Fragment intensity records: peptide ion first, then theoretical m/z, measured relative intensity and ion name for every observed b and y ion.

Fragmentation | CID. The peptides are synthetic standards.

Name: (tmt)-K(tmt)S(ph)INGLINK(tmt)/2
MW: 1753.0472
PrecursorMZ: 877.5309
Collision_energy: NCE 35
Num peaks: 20
376.276 17 y1
490.319 11 y2
491.280 2 b4^2+
576.333 8 b6^2+
584.320 2 y8^2+
587.428 12 b1
603.403 22 y3
632.875 3 b7^2+
689.897 100 b8^2+
716.487 5 y4
754.426 1 b2
773.508 13 y5
887.551 5 y6
981.553 7 b4
1000.635 14 y7
1038.575 2 b5
1151.659 3 b6
1167.634 6 y8
1264.743 7 b7
1378.786 6 b8

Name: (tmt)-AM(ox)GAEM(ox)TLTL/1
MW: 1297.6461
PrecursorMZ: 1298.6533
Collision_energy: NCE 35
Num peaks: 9
448.243 4 b2
505.264 2 b3
576.301 11 b4
705.344 37 b5
852.379 17 b6
953.427 31 b7
998.453 7 y9
1066.511 100 b8
1167.559 88 b9

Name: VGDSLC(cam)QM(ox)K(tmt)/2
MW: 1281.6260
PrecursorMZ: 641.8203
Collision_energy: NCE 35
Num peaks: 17
272.124 8 b3
359.156 9 b4
376.276 85 y1
406.204 24 y4^2+
462.746 15 y5^2+
472.240 19 b5
506.262 30 y6^2+
523.311 64 y2
563.775 26 y7^2+
592.286 21 y8^2+
651.370 49 y3
760.329 20 b7
811.400 100 y4
907.365 16 b8
924.484 18 y5
1011.516 5 y6
1126.543 6 y7

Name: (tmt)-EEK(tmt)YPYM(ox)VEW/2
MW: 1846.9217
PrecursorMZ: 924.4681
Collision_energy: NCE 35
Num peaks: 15
359.213 4 b1
488.255 6 b2
553.318 1 b5^2+
634.850 23 b6^2+
708.368 35 b7^2+
757.902 45 b8^2+
822.423 100 b9^2+
840.360 10 y6
845.513 14 b3
1003.423 4 y7
1008.577 33 b4
1268.693 6 b6
1360.681 4 y8
1415.728 3 b7
1489.724 3 y9

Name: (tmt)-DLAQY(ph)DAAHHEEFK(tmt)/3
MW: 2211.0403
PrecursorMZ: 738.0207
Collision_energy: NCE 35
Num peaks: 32
262.176 4 y2^2+
345.197 25 b1
376.276 60 y1
391.218 5 y4^2+
458.281 19 b2
459.748 70 y5^2+
523.344 31 y2
528.277 41 y6^2+
529.318 16 b3
563.796 10 y7^2+
599.314 50 y8^2+
647.787 60 b9^2+
652.387 68 y3
656.828 13 y9^2+
657.377 21 b4
716.316 42 b10^2+
778.343 17 y10^2+
780.838 18 b11^2+
781.429 100 y4
842.372 5 y11^2+
845.359 43 b12^2+
877.891 20 y12^2+
900.407 6 b5
918.488 56 y5
934.432 25 y13^2+
1015.434 51 b6
1055.547 6 y6
1086.471 19 b7
1126.584 2 y7
1157.508 45 b8
1197.621 3 y8
1294.567 8 b9

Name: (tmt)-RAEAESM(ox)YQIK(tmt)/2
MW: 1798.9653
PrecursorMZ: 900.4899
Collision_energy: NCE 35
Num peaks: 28
376.276 83 y1
386.271 23 b1
437.235 1 b6^2+
457.308 11 b2
489.360 37 y2
507.778 2 y6^2+
510.753 2 b7^2+
572.299 4 y7^2+
586.351 61 b3
617.418 18 y3
656.314 13 b9^2+
657.388 13 b4
672.339 6 y9^2+
707.858 3 y10^2+
712.856 23 b10^2+
780.482 38 y4
786.431 100 b5
873.463 25 b6
927.517 3 y5
1014.549 55 y6
1020.498 10 b7
1143.592 5 y7
1183.562 8 b8
1214.629 34 y8
1311.620 15 b9
1343.671 9 y9
1414.708 15 y10
1424.704 34 b10

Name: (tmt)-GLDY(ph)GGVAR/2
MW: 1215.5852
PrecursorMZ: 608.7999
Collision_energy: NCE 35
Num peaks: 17
175.119 5 y1
230.137 7 y5^2+
246.156 10 y2
287.192 7 b1
345.224 3 y3
400.276 7 b2
402.246 9 y4
459.267 4 y5
515.303 100 b3
702.297 93 y6
758.332 5 b4
815.354 6 b5
817.324 13 y7
872.375 20 b6
930.408 8 y8
971.444 36 b7
1042.481 32 b8

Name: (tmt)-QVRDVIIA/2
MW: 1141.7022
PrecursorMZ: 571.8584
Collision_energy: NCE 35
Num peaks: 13
203.139 2 y2
316.223 7 y3
358.229 4 b1
364.716 57 b4^2+
414.250 25 b5^2+
457.297 32 b2
470.793 73 b6^2+
527.335 100 b7^2+
686.420 2 y6
728.425 3 b4
785.488 5 y7
827.494 6 b5
940.578 21 b6

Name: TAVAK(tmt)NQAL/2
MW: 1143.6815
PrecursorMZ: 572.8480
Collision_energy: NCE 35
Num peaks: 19
173.092 4 b2
203.139 1 y2
272.160 13 b3
331.198 5 y3
343.198 8 b4
350.731 3 b5^2+
407.753 5 b6^2+
437.271 14 y6^2+
445.241 22 y4
471.782 43 b7^2+
486.806 100 y7^2+
507.301 88 b8^2+
522.324 4 y8^2+
700.456 54 b5
802.498 25 y5
814.498 16 b6
873.536 39 y6
942.557 4 b7
972.604 4 y7

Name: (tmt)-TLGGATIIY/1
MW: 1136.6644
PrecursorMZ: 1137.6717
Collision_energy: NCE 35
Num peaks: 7
444.302 5 b2
501.323 4 b3
558.345 7 b4
629.382 16 b5
730.430 38 b6
843.514 65 b7
956.598 100 b8

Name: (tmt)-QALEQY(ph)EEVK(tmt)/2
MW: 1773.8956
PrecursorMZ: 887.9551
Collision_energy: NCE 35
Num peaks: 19
358.229 76 b1
376.276 100 y1
429.266 82 b2
475.344 63 y2
542.350 83 b3
604.387 42 y3
617.284 2 y7^2+
671.393 95 b4
673.826 2 y8^2+
733.429 32 y4
799.451 45 b5
976.459 33 y5
1042.481 23 b6
1104.518 7 y6
1171.523 33 b7
1300.566 62 b8
1346.644 48 y8
1399.634 74 b9
1417.681 74 y9

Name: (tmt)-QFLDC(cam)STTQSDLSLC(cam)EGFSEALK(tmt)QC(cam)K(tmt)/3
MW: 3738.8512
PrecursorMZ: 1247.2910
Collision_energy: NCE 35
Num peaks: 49
358.229 3 b1
376.276 9 y1
505.297 10 b2
511.315 4 y4^2+
536.306 7 y2
603.376 12 y6^2+
618.381 14 b3
664.365 15 y3
667.897 5 y7^2+
711.413 9 y8^2+
733.408 56 b4
784.947 5 y9^2+
813.458 25 y10^2+
877.979 10 y11^2+
893.439 11 b5
957.995 15 y12^2+
980.471 11 b6
1014.537 20 y13^2+
1021.623 20 y4
1081.519 19 b7
1114.595 100 y15^2+
1134.707 16 y5
1172.108 15 y16^2+
1182.566 34 b8
1205.744 20 y6
1215.624 57 y17^2+
1279.653 8 y18^2+
1310.625 16 b9
1330.177 12 y19^2+
1334.787 8 y7
1380.701 9 y20^2+
1397.657 8 b10
1421.819 22 y8
1424.217 14 y21^2+
1504.232 80 y22^2+
1512.684 41 b11
1538.754 19 b23^2+
1561.746 19 y23^2+
1568.887 7 y9
1602.783 8 b24^2+
1618.288 9 y24^2+
1625.768 33 b12
1682.799 7 b25^2+
1691.822 25 y25^2+
1712.800 6 b13
1754.951 9 y11
1825.884 5 b14
1914.982 12 y12
1985.915 6 b15

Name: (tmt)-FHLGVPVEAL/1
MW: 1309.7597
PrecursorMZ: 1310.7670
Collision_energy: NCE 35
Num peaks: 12
377.239 2 b1
514.298 15 b2
528.303 2 y5
627.382 19 b3
684.403 41 b4
783.471 100 b5
797.477 4 y8
880.524 2 b6
934.536 11 y9
979.593 13 b7
1108.635 25 b8
1179.672 30 b9

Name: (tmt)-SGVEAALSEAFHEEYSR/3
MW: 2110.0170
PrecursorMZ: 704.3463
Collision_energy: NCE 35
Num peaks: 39
262.151 3 y2
277.632 2 y4^2+
317.202 3 b1
342.153 1 y5^2+
374.224 6 b2
410.683 28 y6^2+
425.214 15 y3
473.292 13 b3
484.217 14 y7^2+
519.736 14 y8^2+
554.257 27 y4
584.257 8 y9^2+
602.335 35 b4
627.773 20 y10^2+
673.372 43 b5
683.299 100 y5
684.315 25 y11^2+
714.870 9 b12^2+
719.833 5 y12^2+
744.409 73 b6
755.352 8 y13^2+
779.391 24 b13^2+
820.358 62 y6
843.912 26 b14^2+
857.493 30 b7
869.408 5 y15^2+
897.918 6 y16^2+
925.444 12 b15^2+
944.525 9 b8
967.427 66 y7
968.960 49 b16^2+
1038.464 22 y8
1073.568 11 b9
1144.605 16 b10
1167.506 10 y9
1254.539 21 y10
1291.673 12 b11
1367.623 2 y11
1438.660 2 y12